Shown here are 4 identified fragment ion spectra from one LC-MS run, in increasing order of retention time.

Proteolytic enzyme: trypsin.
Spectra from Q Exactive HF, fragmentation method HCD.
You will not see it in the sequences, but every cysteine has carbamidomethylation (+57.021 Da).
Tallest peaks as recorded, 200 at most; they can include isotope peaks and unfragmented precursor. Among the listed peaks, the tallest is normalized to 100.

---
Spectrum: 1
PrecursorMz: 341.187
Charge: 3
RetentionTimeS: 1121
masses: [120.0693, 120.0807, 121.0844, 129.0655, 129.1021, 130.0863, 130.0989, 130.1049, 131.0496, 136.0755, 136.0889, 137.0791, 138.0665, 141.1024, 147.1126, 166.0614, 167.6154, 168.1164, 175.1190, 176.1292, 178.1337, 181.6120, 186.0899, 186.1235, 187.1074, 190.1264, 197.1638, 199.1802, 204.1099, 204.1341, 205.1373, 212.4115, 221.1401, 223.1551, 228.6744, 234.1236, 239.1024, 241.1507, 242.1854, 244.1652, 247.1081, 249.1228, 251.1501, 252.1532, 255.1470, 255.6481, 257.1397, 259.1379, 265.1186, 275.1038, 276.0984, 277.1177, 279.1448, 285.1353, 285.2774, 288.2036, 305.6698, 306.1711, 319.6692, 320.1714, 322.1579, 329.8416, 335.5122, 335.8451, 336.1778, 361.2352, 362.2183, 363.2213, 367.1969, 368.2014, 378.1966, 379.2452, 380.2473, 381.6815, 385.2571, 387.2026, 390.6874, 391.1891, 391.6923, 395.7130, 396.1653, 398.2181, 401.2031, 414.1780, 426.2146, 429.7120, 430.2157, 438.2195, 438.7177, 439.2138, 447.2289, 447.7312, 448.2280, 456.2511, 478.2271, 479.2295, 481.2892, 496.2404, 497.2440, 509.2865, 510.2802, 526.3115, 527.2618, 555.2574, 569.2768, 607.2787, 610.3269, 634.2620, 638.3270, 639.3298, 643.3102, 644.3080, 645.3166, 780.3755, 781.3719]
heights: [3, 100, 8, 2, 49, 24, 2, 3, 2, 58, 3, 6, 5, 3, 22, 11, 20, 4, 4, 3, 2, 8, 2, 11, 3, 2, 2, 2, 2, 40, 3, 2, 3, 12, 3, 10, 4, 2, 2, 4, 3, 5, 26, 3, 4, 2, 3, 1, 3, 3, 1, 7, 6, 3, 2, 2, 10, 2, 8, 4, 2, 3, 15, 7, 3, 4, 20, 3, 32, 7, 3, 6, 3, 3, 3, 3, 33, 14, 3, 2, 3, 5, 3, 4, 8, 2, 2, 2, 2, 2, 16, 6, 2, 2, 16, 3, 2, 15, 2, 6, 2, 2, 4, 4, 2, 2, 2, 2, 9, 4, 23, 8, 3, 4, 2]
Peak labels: 147.1126 is y1 +K | 204.1341 is y2 +G | 367.1969 is y3 +Y | 496.2404 is y4 +E | 643.3102 is y5 +F | 322.1579 is y5(2+) | 390.6874 is y6(2+) +H | 447.2289 is y7(2+) +L | 242.1854 is b2 +KL | 379.2452 is b3 +H | 190.1264 is b3(2+) | 526.3115 is b4 +F | 438.2195 is b7(2+) +EYG | 129.1021 is y1-H2O | 130.0863 is y1-NH3 | 186.1235 is y2-H2O | 187.1074 is y2-NH3 | 478.2271 is y4-H2O | 381.6815 is y6-H2O(2+) | 438.7177 is y7-NH3(2+) | 361.2352 is b3-H2O | 362.2183 is b3-NH3 | 181.6120 is b3-NH3(2+) | 509.2865 is b4-NH3 | 255.1470 is b4-NH3(2+) | 638.3270 is b5-NH3 | 319.6692 is b5-NH3(2+) | 401.2031 is b6-NH3(2+) | 429.7120 is b7-NH3(2+) | 335.5122 is precursor-NH3(3+) | 223.1551 is internal LH-CO | 249.1228 is internal FE-CO | 251.1501 is internal LH | 257.1397 is internal HF-CO | 277.1177 is internal FE | 285.1353 is internal HF | 396.1653 is internal HFE-H2O | 398.2181 is internal LHF | 414.1780 is internal HFE | 527.2618 is internal LHFE | 120.0807 is imm. F | 136.0755 is imm. Y | 121.0844 is imm. F+i | 130.1049 is y1-H2O+i | 137.0791 is imm. Y+i | 205.1373 is y2+i | 252.1532 is internal LH+i | 255.6481 is b4-NH3(2+)+i | 320.1714 is b5-NH3(2+)+i | 335.8451 is precursor-NH3(3+)+i | 336.1778 is precursor-NH3(3+)+2i | 363.2213 is b3-NH3+i | 368.2014 is y3+i | 380.2473 is b3+i | 391.1891 is y6(2+)+i | 391.6923 is y6(2+)+2i | 430.2157 is b7-NH3(2+)+i | 447.7312 is y7(2+)+i | 479.2295 is y4-H2O+i | 497.2440 is y4+i | 639.3298 is b5-NH3+i | 644.3080 is y5+i | 645.3166 is y5+2i
Match: KLHFEYGK (99%)
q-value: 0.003 | Precursor neutral mass: 1020.539 Da | Termini: one end was not made by the enzyme

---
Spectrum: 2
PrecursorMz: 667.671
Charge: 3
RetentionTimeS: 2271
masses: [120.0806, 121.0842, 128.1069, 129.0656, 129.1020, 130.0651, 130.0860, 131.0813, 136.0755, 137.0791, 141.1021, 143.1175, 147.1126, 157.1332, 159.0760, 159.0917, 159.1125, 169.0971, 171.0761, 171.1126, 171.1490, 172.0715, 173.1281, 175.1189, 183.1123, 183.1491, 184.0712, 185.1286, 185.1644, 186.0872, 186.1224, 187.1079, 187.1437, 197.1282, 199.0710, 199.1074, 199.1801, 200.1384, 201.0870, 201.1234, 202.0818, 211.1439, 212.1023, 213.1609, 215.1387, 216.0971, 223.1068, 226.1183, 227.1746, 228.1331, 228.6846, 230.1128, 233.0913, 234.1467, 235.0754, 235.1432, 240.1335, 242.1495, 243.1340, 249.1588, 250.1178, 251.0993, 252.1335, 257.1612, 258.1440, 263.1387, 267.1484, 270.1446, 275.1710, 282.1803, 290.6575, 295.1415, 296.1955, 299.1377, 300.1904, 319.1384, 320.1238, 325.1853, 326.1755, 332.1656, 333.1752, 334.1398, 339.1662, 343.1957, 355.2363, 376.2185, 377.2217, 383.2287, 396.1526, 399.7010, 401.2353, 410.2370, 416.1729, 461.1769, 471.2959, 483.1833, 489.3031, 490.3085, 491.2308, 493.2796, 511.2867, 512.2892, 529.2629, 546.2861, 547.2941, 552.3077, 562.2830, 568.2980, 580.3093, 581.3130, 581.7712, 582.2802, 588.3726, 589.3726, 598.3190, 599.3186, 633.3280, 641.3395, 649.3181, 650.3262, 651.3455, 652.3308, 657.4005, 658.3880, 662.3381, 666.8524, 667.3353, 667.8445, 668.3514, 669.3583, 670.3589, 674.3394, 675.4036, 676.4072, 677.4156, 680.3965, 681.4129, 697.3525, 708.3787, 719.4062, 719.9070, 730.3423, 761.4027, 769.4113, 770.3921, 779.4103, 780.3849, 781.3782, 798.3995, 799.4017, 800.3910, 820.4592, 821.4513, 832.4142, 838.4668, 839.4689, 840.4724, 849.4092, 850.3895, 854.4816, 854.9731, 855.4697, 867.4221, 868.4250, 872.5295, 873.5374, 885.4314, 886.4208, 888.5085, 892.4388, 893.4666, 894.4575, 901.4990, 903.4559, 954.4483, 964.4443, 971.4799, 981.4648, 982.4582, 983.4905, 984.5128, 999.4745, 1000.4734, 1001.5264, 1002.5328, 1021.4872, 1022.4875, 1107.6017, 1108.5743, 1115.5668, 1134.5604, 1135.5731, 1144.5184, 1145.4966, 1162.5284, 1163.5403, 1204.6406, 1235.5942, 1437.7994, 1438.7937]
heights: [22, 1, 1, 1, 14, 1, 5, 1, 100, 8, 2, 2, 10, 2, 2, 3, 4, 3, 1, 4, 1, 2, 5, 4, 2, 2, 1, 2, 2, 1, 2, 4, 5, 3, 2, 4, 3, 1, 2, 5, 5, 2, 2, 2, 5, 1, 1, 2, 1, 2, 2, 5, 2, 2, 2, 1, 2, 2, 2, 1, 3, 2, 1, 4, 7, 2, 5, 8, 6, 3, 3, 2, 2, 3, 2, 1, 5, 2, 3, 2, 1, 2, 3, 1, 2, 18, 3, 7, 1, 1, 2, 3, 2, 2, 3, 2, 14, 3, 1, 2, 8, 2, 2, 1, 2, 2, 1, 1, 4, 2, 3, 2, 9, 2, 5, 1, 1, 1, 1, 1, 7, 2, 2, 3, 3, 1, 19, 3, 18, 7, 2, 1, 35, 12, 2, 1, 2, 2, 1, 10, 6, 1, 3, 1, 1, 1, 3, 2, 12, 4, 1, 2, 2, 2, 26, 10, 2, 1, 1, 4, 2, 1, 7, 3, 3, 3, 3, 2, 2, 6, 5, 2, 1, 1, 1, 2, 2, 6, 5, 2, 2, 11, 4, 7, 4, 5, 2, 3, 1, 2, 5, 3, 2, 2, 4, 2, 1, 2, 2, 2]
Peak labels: 147.1126 is y1 +K | 275.1710 is y2 +Q | 376.2185 is y3 +T | 489.3031 is y4 +L | 588.3726 is y5 +V | 675.4036 is y6 +S | 838.4668 is y7 +Y | 1001.5264 is y8 +Y | 1115.5668 is y9 +N | 199.1074 is b2 +TP | 270.1446 is b3 +A | 383.2287 is b4 +I | 511.2867 is b5 +Q | 598.3190 is b6 +S | 798.3995 is b8 +AE | 885.4314 is b9 +S | 999.4745 is b10 +N | 1162.5284 is b11 +Y | 129.1020 is y1-H2O | 130.0860 is y1-NH3 | 257.1612 is y2-H2O | 258.1440 is y2-NH3 | 471.2959 is y4-H2O | 820.4592 is y7-H2O | 800.3910 is y14-H2O(2+) | 892.4388 is y16-H2O(2+) | 252.1335 is b3-H2O | 493.2796 is b5-H2O | 580.3093 is b6-H2O | 651.3455 is b7-H2O | 652.3308 is b7-NH3 | 780.3849 is b8-H2O | 781.3782 is b8-NH3 | 867.4221 is b9-H2O | 981.4648 is b10-H2O | 1144.5184 is b11-H2O | 171.1126 is a2 | 242.1495 is a3 | 355.2363 is a4 | 971.4799 is a10 | 667.3353 is precursor(3+) | 131.0813 is internal SA-CO | 141.1021 is internal PA-CO | 157.1332 is internal AI-CO | 159.0760 is internal SA | 159.1125 is internal SV-CO | 169.0971 is internal PA | 184.0712 is internal SN-H2O | 185.1286 is internal AI | 185.1644 is internal VL-CO | 187.1079 is internal SV | 187.1437 is internal LT-CO | 197.1282 is internal LT-H2O | 201.0870 is internal AE | 202.0818 is internal SN | 212.1023 is internal TQ-H2O | 213.1609 is internal VL | 215.1387 is internal LT | 216.0971 is internal QS | 230.1128 is internal TQ | 282.1803 is internal PAI | 300.1904 is internal SVL | 325.1853 is internal LTQ-H2O | 343.1957 is internal LTQ | 410.2370 is internal PAIQ | 136.0755 is imm. Y | 137.0791 is imm. Y+i | 377.2217 is y3+i | 490.3085 is y4+i | 512.2892 is b5+i | 581.3130 is b6-H2O+i | 589.3726 is y5+i | 599.3186 is b6+i | 676.4072 is y6+i | 677.4156 is y6+2i | 799.4017 is b8+i | 839.4689 is y7+i | 840.4724 is y7+2i | 868.4250 is b9-H2O+i | 1000.4734 is b10+i | 1002.5328 is y8+i | 1163.5403 is b11+i
Match: TPAIQSAESNYYSVLTQK via the M+1 peak (99%)
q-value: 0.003 | Precursor neutral mass: 1999.991 Da (M+1 peak)

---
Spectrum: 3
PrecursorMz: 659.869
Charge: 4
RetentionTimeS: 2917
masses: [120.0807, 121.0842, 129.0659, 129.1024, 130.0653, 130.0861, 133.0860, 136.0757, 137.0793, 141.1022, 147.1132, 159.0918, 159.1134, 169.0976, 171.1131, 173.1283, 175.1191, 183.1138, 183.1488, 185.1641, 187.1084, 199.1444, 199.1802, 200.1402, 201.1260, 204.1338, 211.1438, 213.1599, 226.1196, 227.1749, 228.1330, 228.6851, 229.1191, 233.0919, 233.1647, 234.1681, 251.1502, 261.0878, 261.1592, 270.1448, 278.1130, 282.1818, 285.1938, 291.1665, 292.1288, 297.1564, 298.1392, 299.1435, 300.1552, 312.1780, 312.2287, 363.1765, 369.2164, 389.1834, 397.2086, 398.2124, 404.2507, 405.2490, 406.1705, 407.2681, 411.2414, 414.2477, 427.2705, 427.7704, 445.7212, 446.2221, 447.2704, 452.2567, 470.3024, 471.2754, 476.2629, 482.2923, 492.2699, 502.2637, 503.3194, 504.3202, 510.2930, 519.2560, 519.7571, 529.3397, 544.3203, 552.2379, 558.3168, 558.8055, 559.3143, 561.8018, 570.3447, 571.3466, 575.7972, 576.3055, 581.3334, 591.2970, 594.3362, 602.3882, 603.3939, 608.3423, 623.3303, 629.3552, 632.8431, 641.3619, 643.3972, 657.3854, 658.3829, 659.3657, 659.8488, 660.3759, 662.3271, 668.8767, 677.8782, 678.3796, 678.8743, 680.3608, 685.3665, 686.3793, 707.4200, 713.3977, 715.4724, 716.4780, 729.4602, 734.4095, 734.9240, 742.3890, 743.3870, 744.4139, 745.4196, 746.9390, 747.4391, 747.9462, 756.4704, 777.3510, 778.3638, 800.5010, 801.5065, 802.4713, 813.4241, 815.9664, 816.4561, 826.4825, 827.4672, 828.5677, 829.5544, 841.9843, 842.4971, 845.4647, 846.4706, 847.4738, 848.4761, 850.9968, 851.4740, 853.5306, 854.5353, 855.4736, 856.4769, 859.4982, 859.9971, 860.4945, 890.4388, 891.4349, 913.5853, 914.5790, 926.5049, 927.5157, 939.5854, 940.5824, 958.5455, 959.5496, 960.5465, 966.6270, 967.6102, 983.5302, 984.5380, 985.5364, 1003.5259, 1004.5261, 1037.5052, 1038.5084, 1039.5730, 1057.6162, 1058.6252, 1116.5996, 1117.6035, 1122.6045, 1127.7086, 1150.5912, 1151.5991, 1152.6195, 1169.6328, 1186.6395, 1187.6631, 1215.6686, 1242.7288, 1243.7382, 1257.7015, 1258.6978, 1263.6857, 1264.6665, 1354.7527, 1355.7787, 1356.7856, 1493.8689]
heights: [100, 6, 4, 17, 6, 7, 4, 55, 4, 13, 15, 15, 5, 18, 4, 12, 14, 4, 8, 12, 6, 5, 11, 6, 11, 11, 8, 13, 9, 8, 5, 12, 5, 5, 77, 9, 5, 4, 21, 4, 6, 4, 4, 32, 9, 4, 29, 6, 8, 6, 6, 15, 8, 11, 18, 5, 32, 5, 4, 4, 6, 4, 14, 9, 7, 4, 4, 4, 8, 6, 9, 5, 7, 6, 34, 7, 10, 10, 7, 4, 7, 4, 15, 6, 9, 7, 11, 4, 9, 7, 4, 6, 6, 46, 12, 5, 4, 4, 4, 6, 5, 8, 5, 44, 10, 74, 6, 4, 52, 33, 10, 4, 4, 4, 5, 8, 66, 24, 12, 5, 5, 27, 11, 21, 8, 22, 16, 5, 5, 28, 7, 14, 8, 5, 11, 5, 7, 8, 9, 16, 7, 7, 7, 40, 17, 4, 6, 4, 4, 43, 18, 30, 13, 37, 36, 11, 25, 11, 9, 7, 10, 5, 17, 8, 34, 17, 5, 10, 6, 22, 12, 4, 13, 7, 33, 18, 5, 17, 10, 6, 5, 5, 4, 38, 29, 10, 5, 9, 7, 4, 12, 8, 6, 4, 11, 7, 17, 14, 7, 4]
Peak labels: 175.1191 is y1 +R | 312.1780 is y2 +H | 411.2414 is y3 +V | 558.3168 is y4 +F | 657.3854 is y5 +V | 744.4139 is y6 +S | 845.4647 is y7 +T | 958.5455 is y8 +L | 1057.6162 is y9 +V | 1257.7015 is y11 +AE | 629.3552 is y11(2+) | 1354.7527 is y12 +P | 677.8782 is y12(2+) | 452.2567 is y12(3+) | 734.4095 is y13(2+) +L | 827.4672 is y15(2+) +VS | 285.1938 is b3 +KGV | 471.2754 is b4 +W | 570.3447 is b5 +V | 685.3665 is b6 +N[Deamidated] | 742.3890 is b7 +G | 855.4736 is b8 +L | 983.5302 is b9 +Q | 492.2699 is b9(2+) | 1169.6328 is b11 +VS | 668.8767 is y12-H2O(2+) | 169.0976 is b2-NH3 | 1152.6195 is b11-NH3 | 282.1818 is internal LPA | 298.1392 is internal PAE | 300.1552 is internal AEV | 369.2164 is internal SLPA | 397.2086 is internal PAEV | 510.2930 is internal PAEVL | 120.0807 is imm. F | 159.0918 is imm. W | 121.0842 is imm. F+i | 299.1435 is internal PAE+i | 398.2124 is internal PAEV+i | 571.3466 is b5+i | 658.3829 is y5+i | 678.3796 is y12(2+)+i | 743.3870 is b7+i | 745.4196 is y6+i | 846.4706 is y7+i | 847.4738 is y7+2i | 856.4769 is b8+i | 959.5496 is y8+i | 960.5465 is y8+2i | 984.5380 is b9+i | 985.5364 is b9+2i | 1058.6252 is y9+i | 1258.6978 is y11+i
Match: KGVWVN[Deamidated]GLQVSLPAEVLTSVFVHR (95%)
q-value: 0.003 | Precursor neutral mass: 2635.447 Da

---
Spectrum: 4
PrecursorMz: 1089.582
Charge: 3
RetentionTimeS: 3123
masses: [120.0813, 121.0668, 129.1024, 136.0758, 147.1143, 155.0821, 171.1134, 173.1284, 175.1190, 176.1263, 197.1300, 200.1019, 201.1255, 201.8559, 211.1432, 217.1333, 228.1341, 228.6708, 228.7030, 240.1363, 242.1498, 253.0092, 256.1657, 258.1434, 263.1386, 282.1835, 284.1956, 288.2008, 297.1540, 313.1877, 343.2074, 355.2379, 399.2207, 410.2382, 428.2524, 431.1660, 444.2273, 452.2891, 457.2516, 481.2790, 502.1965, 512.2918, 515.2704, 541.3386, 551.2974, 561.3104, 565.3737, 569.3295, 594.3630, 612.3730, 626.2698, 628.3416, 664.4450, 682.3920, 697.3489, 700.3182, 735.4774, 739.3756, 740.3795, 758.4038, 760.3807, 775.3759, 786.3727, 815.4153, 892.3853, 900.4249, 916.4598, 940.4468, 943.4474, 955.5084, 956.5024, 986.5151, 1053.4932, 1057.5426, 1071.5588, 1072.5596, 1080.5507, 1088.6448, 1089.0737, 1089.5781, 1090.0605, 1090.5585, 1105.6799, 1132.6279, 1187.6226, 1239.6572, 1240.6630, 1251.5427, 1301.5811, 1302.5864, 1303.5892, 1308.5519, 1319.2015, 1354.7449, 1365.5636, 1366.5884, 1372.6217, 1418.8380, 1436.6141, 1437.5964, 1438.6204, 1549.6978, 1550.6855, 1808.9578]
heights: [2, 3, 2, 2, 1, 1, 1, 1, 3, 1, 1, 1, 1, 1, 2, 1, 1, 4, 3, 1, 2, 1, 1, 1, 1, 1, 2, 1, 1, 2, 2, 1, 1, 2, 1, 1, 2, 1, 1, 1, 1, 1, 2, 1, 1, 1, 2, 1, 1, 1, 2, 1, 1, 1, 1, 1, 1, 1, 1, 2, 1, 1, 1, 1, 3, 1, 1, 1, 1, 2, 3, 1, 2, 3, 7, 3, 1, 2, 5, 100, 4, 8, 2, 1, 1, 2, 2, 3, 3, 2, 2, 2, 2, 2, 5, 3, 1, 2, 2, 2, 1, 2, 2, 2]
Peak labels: 175.1190 is y1 +R | 343.2074 is y3 +PA | 457.2516 is y4 +N | 892.3853 is y8 | 1251.5427 is y11 +PFD | 626.2698 is y11(2+) | 1308.5519 is y12 +G | 1365.5636 is y13 +G | 1436.6141 is y14 +A | 1549.6978 is y15 +L | 171.1134 is b2 +GI | 284.1956 is b3 +I | 428.2524 is b5 +GS | 541.3386 is b6 +I | 612.3730 is b7 +A | 700.3182 is y6-CH4SO | 1301.5811 is y13-CH4SO | 410.2382 is b5-H2O | 594.3630 is b7-H2O | 228.1341 is internal VGA | 242.1498 is internal AIG | 256.1657 is internal VVG | 282.1835 is internal IAP | 355.2379 is internal LAIG | 452.2891 is internal PLAIG | 565.3737 is internal PLAIGL | 120.0813 is imm. F | 1302.5864 is y13-CH4SO+i | 1303.5892 is y13-CH4SO+2i
Match: GIIGSIAPLAIGLVVGANVLAGGPFDGACM[Oxidation]NPAR via the M+2 peak (90%)
Precursor neutral mass: 3265.724 Da (M+2 peak)